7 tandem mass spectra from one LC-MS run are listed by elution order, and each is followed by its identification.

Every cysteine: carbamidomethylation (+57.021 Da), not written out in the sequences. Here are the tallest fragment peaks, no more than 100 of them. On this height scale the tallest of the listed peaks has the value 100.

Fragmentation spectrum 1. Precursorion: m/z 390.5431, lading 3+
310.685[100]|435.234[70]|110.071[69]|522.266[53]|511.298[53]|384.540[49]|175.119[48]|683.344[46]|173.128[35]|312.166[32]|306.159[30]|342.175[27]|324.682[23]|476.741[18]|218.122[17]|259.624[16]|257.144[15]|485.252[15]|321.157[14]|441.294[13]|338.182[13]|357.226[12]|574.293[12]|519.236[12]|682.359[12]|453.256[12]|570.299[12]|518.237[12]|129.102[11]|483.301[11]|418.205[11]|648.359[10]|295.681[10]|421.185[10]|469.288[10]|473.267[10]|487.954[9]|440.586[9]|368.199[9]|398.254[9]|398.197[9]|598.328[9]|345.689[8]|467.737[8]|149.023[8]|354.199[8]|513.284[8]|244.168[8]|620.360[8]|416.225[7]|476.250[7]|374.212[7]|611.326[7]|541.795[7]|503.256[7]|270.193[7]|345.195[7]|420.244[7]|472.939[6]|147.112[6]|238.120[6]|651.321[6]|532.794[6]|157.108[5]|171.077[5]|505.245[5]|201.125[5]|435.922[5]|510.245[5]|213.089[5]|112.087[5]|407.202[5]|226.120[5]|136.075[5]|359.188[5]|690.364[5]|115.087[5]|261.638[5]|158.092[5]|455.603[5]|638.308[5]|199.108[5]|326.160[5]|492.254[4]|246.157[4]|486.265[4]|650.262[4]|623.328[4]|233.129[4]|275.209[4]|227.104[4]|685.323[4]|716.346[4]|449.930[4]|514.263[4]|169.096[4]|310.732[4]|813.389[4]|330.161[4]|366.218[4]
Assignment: SIRPGHSPYR
Posterior probability: 99%
Could also be: none
Chemical formula: C51H80N18O14 | Precursor mass error: -2.3 ppm | Protein: Neutral alpha-glucosidase AB (GANAB, F1N6Y1) | Measured neutral mass: 1168.607 Da
Ions assigned:
- y1, 175.119
- y2, 338.182
- y3, 435.234
- y3++, 218.122
- y4, 522.266
- y4++, 261.638
- y5++, 330.161
- y6, 716.346
- y7, 813.389
- y7++, 407.202
- y8++, 485.252
- y9++, 541.795
- b2, 201.125
- b3, 357.226
- b5, 511.298
- b6, 648.359
- b6++, 324.682
- b7++, 368.199
- y1-H2O, 157.108
- y1-NH3, 158.092
- y2-NH3, 321.157
- y3-NH3, 418.205
- y4-NH3, 505.245
- y7-H2O++, 398.197
- y8-H2O++, 476.250
- y8-NH3++, 476.741
- y9-H2O++, 532.794
- b7-H2O++, 359.188
- a2, 173.128
- a5, 483.301
- a6, 620.360
- prec-H2O+++, 384.540
- IR internal, 270.193
- imm(H), 110.071
- imm(R-NH3), 112.087
- imm(Y), 136.075

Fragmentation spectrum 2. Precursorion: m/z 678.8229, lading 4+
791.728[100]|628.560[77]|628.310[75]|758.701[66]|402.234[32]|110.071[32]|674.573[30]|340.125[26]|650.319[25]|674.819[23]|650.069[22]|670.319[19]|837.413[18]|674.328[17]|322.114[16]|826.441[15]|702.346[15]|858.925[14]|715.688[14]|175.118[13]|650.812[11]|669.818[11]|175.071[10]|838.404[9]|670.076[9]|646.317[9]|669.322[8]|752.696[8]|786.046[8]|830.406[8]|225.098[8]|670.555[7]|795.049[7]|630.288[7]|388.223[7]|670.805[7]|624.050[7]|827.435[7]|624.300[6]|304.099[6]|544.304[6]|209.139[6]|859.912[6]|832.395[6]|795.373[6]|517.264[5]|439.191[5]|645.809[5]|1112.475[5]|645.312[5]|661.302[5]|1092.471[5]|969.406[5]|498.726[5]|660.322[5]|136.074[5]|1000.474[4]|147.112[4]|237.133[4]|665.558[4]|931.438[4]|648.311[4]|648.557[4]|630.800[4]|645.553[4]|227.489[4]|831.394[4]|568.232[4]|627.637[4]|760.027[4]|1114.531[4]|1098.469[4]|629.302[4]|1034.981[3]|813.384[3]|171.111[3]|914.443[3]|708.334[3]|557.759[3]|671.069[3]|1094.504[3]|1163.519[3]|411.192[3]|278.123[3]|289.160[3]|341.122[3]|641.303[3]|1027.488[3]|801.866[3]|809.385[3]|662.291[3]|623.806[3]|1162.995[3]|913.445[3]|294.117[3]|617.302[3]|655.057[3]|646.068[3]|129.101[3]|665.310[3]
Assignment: DSHVEQSGRPGRPSQYTQGQEVNR
Posterior probability: 99%
Could also be: none
Chemical formula: C110H174N40O41 | Precursor mass error: -5.0 ppm | Protein: Repetin (RPTN, A0A3Q1M4I0) | Measured neutral mass: 2711.262 Da
Ions assigned:
- y1, 175.118
- y2, 289.160
- y3, 388.223
- y4, 517.264
- y6, 702.346
- y7, 830.406
- y8, 931.438
- y9, 1094.504
- y15++, 858.925
- y19+++, 715.688
- y20+++, 758.701
- y21+++, 791.728
- y22+++, 837.413
- y23++++, 650.069
- b3, 340.125
- b4, 439.191
- b5, 568.232
- b9++, 498.726
- y5-NH3, 628.310
- y7-NH3, 813.384
- y8-H2O, 913.445
- y8-NH3, 914.443
- y11-H2O++, 646.317
- y14-NH3++, 801.866
- y18-NH3++, 1000.474
- b3-H2O, 322.114
- b12-NH3++, 645.312
- a2, 175.071
- prec-H2O++++, 674.328
- prec-NH3++++, 674.573
- HV-CO internal, 209.139
- SH internal, 225.098
- HV internal, 237.133
- imm(H), 110.071
- imm(Y), 136.074
- b12-NH3++ isotope, 645.809
- y23++++ isotope, 650.319
- prec-NH3++++ isotope, 674.819

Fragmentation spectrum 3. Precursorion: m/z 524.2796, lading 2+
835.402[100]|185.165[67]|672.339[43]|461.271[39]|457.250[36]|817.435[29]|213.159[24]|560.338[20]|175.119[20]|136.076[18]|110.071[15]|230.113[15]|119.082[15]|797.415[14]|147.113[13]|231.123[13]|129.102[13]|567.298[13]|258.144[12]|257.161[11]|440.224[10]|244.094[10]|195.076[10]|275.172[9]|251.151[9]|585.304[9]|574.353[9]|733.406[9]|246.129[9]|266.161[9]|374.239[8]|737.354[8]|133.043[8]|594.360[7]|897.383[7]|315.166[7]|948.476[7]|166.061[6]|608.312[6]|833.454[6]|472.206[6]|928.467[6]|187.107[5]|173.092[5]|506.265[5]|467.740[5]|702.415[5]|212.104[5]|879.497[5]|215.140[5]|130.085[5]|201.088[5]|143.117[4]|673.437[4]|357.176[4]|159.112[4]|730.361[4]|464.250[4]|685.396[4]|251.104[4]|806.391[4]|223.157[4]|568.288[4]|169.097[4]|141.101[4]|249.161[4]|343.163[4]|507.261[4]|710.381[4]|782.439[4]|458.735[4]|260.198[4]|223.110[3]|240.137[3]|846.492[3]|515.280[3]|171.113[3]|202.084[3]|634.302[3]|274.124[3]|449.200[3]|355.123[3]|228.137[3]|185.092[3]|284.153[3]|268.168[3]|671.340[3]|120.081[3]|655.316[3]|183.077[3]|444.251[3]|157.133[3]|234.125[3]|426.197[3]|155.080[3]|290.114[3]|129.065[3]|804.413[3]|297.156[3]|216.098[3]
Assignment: VIYSQPNAR
Posterior probability: 99%
Could also be: none
Chemical formula: C46H74N14O14 | Precursor mass error: -6.0 ppm | Protein: Junctional adhesion molecule A (F11R, Q9XT56) | Measured neutral mass: 1046.545 Da
Ions assigned:
- y1, 175.119
- y4, 457.250
- y5, 585.304
- y6, 672.339
- y7, 835.402
- y8, 948.476
- b2, 213.159
- y4-NH3, 440.224
- y5-NH3, 568.288
- y6-NH3, 655.316
- b6-NH3, 671.340
- a2, 185.165
- prec-H2O++, 515.280
- imm(Y), 136.076
Another precursor seems to contribute: TQDQISNIK, 2+, precursor 523.78. Ions: y1 147.113, b2 230.113, y2 260.198, y3 374.239, y4 461.271, y5 574.353, y6 702.415, y7 817.435

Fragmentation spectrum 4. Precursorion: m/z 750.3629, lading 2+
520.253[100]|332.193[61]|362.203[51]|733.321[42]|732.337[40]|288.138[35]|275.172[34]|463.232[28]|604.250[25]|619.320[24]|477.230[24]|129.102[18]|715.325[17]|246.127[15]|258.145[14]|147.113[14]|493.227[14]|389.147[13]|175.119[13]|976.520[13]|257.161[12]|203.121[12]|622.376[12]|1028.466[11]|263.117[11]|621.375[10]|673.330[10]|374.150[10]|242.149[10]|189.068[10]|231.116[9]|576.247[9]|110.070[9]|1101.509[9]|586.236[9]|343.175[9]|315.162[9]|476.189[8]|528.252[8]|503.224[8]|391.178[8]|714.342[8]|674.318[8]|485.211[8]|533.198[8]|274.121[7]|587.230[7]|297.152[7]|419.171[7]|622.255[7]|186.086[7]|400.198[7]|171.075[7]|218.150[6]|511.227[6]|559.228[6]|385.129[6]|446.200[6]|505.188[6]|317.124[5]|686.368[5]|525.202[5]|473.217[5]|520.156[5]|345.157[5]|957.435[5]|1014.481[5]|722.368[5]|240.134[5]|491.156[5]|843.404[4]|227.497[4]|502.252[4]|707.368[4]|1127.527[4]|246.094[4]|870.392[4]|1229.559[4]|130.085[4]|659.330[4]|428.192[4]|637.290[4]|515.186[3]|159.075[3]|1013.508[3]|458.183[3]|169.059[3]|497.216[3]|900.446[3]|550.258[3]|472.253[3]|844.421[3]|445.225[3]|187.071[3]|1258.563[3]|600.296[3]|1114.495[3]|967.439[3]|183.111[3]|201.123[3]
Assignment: AAVMVASHNEDTVR
Posterior probability: 90%
Could also be: none
Chemical formula: C61H102N20O22S | Precursor mass error: -5.7 ppm | Protein: Proline dehydrogenase 1, mitochondrial (PRODH, Q148G5) | Measured neutral mass: 1498.711 Da
Ions assigned:
- y1, 175.119
- y7, 870.392
- y8, 957.435
- y9, 1028.466
- y10, 1127.527
- y11, 1258.563
- b3, 242.149
- b5, 472.253
- y2-NH3, 257.161
- y6-H2O, 715.325
- b10-NH3++, 497.216
- imm(H), 110.070

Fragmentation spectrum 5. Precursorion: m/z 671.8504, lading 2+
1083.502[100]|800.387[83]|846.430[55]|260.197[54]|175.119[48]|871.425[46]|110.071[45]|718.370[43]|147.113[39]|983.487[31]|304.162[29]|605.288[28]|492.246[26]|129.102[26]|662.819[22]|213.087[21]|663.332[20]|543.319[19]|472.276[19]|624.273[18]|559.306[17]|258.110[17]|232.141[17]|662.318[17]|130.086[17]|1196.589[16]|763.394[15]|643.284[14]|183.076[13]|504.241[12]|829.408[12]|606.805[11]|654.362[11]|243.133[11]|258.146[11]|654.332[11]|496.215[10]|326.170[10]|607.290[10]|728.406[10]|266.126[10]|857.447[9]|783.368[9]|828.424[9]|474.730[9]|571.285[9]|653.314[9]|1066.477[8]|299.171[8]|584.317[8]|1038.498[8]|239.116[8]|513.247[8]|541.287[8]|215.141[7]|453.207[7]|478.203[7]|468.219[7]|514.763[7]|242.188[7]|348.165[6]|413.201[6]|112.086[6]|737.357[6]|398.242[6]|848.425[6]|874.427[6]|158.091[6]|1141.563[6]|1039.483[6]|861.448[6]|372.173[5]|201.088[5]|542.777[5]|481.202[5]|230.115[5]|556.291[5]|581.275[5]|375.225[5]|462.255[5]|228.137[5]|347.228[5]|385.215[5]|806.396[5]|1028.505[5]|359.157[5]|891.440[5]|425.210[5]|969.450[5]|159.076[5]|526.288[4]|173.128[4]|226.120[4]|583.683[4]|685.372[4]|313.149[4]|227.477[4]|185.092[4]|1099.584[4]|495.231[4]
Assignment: RLQGETDAPDLK
Posterior probability: 99%
Could also be: none
Chemical formula: C56H95N17O21 | Precursor mass error: -1.9 ppm | Protein: Nidogen-2 (NID2, A7E306) | Measured neutral mass: 1341.686 Da
Ions assigned:
- y1, 147.113
- y2, 260.197
- y3, 375.225
- y4, 472.276
- y5, 543.319
- b5, 584.317
- b6, 685.372
- b7, 800.387
- b8, 871.425
- b10, 1083.502
- b11, 1196.589
- y1-H2O, 129.102
- y1-NH3, 130.086
- y2-H2O, 242.188
- y5-NH3, 526.288
- b7-NH3, 783.368
- b10-NH3, 1066.477
- prec-NH3++, 663.332
- LQG internal, 299.171
- PDL internal, 326.170
- imm(R-NH3), 112.086

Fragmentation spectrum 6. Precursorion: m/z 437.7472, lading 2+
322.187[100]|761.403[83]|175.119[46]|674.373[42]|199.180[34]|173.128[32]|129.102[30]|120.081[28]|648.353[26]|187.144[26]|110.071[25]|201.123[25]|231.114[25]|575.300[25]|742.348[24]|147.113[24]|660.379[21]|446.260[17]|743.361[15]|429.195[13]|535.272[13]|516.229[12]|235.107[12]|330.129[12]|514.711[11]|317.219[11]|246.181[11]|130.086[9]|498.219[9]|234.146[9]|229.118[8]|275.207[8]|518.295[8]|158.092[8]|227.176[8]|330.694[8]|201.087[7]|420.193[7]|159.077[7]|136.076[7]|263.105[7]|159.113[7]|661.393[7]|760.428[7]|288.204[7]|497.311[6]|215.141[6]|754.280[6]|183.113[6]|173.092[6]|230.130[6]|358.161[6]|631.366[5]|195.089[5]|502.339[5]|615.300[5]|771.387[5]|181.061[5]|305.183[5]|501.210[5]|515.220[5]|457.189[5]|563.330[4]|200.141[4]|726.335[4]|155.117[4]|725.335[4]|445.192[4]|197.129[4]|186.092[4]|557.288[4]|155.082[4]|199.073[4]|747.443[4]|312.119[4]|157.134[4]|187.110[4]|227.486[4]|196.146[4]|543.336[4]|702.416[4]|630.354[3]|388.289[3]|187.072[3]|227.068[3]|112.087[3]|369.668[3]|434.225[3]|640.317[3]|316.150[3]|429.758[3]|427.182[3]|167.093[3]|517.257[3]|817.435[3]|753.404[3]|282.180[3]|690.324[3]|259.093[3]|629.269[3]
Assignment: LSVEEAVK
Posterior probability: 99%
Could also be: none
Chemical formula: C38H67N9O14 | Precursor mass error: -1.0 ppm | Protein: Epiplakin 1 (EPPK1, A0A3Q1LMV9) | Measured neutral mass: 873.480 Da
Ions assigned:
- y1, 147.113
- y2, 246.181
- y3, 317.219
- y4, 446.260
- y5, 575.300
- y6, 674.373
- y7, 761.403
- b2, 201.123
- y1-H2O, 129.102
- y1-NH3, 130.086
- y5-H2O, 557.288
- b2-H2O, 183.113
- b3-H2O, 282.180
- a2, 173.128
- EEA-H2O internal, 312.119
- SVE internal, 316.150
- EEA internal, 330.129
- VEE internal, 358.161
- VEEA internal, 429.195
- SVEE internal, 445.192

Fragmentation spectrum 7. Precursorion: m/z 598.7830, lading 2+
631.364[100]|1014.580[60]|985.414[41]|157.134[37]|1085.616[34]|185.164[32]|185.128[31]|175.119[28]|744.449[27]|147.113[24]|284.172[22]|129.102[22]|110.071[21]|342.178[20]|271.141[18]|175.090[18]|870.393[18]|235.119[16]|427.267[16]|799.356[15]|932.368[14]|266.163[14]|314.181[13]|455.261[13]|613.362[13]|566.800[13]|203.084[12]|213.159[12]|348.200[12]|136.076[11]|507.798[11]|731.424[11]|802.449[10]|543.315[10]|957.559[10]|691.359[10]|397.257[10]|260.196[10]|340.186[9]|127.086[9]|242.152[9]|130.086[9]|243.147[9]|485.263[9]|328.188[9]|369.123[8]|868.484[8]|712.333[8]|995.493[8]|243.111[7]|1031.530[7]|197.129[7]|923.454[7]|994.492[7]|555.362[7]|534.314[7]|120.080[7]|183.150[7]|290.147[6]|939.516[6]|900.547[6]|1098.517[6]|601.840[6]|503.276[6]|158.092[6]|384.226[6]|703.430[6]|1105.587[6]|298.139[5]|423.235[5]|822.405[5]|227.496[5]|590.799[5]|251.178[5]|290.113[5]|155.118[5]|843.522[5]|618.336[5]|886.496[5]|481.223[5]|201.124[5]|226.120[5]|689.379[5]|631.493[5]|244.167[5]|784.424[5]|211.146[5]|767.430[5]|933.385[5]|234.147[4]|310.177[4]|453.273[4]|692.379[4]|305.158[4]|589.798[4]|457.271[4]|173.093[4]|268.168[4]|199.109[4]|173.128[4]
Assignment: AMATMGDTLASK
Posterior probability: 90%
Could also be: none
Chemical formula: C48H85N13O18S2 | Precursor mass error: -5.2 ppm | Protein: Protein transport protein sec16 (SEC16A, F1N6K7) | Measured neutral mass: 1195.551 Da
Ions assigned:
- y1, 147.113
- y2, 234.147
- y7, 691.359
- y8, 822.405
- y9, 923.454
- y10, 994.492
- b2, 203.084
- y1-H2O, 129.102
- y1-NH3, 130.086
- a2, 175.090
- y10 isotope, 995.493

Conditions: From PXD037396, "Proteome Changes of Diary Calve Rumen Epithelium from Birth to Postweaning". The sample under study is from Bos taurus. The sample: strain: Holstein; material: rumen epithelium. Peptides were produced with trypsin as the protease. Instrument = Q Exactive HF; fragmentation = HCD.